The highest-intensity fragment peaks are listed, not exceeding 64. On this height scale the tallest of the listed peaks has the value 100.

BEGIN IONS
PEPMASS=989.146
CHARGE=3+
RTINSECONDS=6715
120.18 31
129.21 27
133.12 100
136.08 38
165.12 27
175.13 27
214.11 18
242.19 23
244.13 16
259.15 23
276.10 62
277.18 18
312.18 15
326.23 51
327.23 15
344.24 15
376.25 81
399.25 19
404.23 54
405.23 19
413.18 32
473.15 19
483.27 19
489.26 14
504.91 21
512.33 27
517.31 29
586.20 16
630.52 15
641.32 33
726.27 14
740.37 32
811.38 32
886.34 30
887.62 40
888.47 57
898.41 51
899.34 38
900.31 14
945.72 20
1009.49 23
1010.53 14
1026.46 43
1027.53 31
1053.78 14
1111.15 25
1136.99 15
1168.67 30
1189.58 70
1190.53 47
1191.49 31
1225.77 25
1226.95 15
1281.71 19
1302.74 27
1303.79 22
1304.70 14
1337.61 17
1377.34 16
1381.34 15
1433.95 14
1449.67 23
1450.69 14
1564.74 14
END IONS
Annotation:
mz,ion
175.13,y_1 +R
312.18,y_2 +H
413.18,y_3 +T
512.33,y_4 +V
641.32,y_5 +E
740.37,y_6 +V
811.38,y_7 +A
898.41,y_8 +S
1026.46,y_9 +Q
1189.58,y_10 +Y
1302.74,y_11 +L
1449.67,y_12 +F
1564.74,y_13 +D
945.72,y_16++ +DPL
1053.78,y_18++ +ES
1111.15,y_19++ +D
1168.67,y_20++ +D
1281.71,y_22++ +LL
276.10,b_2 +FQ
404.23,b_3 +Q
517.31,b_4 +L
1009.49,y_9-NH3
376.25,a_3
489.26,a_4
259.15,b_2-NH3 or b_4++
120.18,imm(F)
136.08,imm(Y)
405.23,b_3 13C
1010.53,y_9-NH3 13C
1027.53,y_9 13C
1190.53,y_10 13C
1303.79,y_11 13C
1450.69,y_12 13C
Top candidate: FQQLLDDESDPLDFLYQSAVEVTHR
Chance of being right: 99%
Mods: none | Monoisotopic mass: 2964.4141 Da | Observed mass: 2964.416 Da | Order not fixed by the main ion series: F1-Q2, E8-S9, D10-L12

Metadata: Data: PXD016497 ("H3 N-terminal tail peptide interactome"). The sample is from Xenopus laevis. Sample conditions: material: egg extract; extract: biotinylated H3.3 N-terminal tail peptide pull-down, streptavidin beads. Digestion of the proteins employed trypsin. Measured on Orbitrap Fusion (HCD). Fragments were measured at unit resolution, so match them within 0.5 m/z.